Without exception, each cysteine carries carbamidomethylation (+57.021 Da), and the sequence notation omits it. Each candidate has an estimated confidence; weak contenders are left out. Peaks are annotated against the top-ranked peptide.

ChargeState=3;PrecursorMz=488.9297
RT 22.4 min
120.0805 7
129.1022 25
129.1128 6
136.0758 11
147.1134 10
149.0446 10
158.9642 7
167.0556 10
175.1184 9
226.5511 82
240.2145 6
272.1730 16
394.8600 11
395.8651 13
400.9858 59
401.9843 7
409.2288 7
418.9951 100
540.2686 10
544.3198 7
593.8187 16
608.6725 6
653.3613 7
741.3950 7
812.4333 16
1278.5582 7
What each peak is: y1 (175.12), y2 (272.17), y3 (409.23), y4 (540.27), y5 (653.36), b7 (741.40), b8 (812.43), a1 (129.11)
Candidate: RPITADSAIMHPR (0.99)
Chemical formula: C62H105N21O18S
Calculated mass: 1463.7667 Da
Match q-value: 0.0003
Measured neutral mass: 1463.767 Da
Order not fixed by the main ion series: R1-S7

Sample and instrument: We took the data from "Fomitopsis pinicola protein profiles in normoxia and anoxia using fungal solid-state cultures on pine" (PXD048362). Origin (species): Fomitopsis pinicola. Peptides were generated by digestion with trypsin. Mass spectrometer: Orbitrap Exploris 480.